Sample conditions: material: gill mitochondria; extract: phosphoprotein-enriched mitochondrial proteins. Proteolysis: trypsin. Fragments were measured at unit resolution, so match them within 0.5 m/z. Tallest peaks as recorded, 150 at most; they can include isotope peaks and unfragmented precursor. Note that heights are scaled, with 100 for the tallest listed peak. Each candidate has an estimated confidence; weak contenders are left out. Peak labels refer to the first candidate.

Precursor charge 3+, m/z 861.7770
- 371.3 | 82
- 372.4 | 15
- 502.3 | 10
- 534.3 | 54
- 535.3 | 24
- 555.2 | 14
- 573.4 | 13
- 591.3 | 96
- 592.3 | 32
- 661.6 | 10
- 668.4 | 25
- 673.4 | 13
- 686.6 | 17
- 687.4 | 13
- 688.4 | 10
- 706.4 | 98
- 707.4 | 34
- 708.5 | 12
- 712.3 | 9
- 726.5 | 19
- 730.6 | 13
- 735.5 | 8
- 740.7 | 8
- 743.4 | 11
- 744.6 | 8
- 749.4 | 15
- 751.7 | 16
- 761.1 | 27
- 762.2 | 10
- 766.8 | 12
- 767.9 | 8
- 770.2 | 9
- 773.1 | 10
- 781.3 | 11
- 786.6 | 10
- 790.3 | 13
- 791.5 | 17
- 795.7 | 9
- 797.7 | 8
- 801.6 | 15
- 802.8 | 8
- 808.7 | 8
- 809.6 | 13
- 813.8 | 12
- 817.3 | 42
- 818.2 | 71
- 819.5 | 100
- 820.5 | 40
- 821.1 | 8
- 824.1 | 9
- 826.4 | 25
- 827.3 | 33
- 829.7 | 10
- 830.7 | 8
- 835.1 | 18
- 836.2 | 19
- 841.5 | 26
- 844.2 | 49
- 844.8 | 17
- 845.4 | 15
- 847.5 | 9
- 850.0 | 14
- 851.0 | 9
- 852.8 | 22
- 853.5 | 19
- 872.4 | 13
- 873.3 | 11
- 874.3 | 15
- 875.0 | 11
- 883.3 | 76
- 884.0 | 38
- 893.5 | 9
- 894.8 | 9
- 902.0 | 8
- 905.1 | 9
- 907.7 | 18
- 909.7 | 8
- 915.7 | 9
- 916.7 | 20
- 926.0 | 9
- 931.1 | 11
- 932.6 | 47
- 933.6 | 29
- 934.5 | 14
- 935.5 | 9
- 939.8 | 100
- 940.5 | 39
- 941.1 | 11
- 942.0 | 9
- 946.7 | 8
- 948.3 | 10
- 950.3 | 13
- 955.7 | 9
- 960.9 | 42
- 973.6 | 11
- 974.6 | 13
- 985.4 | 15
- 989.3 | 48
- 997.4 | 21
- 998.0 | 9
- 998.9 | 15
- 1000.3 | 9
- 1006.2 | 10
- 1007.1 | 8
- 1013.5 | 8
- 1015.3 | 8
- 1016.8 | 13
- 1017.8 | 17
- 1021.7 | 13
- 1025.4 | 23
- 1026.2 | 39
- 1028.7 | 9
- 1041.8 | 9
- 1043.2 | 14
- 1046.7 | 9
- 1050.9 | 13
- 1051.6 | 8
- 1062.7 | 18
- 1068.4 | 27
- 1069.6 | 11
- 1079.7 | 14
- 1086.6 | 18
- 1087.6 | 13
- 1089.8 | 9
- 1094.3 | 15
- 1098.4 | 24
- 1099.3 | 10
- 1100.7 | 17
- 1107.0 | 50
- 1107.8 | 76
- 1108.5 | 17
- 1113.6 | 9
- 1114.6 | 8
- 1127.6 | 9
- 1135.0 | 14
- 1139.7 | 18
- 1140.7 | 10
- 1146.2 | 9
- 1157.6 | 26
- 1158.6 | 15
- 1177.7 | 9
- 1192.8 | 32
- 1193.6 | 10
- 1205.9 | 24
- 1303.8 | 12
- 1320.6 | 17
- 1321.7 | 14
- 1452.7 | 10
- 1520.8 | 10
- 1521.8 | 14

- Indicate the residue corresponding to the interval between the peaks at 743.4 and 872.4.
  Between the peaks lies a gap of 129.0, matching glutamate (E), for which the residue mass is 129.0.

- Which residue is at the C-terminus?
  Arginine, written R.

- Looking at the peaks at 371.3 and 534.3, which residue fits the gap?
  Gap 163.0: tyrosine (Y), residue mass 163.1.

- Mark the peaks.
  * 371.3 = y3
* 534.3 = y4
* 591.3 = y5
* 706.4 = y6
* 819.5 = y7
* 932.6 = y8
* 749.4 = y13^2+
* 1006.2 = y18^2+
* 1041.8 = y19^2+
* 502.3 = b4
* 743.4 = b7
* 872.4 = b8
* 973.6 = b9
* 1086.6 = b10
* 1157.6 = b11
* 1320.6 = b12
* 726.5 = b13^2+
* 883.3 = b16^2+
* 939.8 = b17^2+
* 1107.0 = b20^2+
* 740.7 = y13-18^2+
* 668.4 = b6-18
* 573.4 = b5 or y5-18
* 372.4 = y3 isotope
* 535.3 = y4 isotope
* 592.3 = y5 isotope
* 707.4 = y6 isotope
* 820.5 = y7 isotope
* 933.6 = y8 isotope
* 1087.6 = b10 isotope
* 1158.6 = b11 isotope
* 1321.7 = b12 isotope

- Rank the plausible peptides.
  * TVDWALGETIAYMSLLIDGYPVR (prob. 0.99)

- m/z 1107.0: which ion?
  The ion at m/z 1107.0 is b20^2+, corresponding to the first 20 residues (TVDWALGETIAYMSLLIDGY), charge 2+.

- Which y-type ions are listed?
  y3, y4, y5, y6, y7, y8, y13, y18 and y19.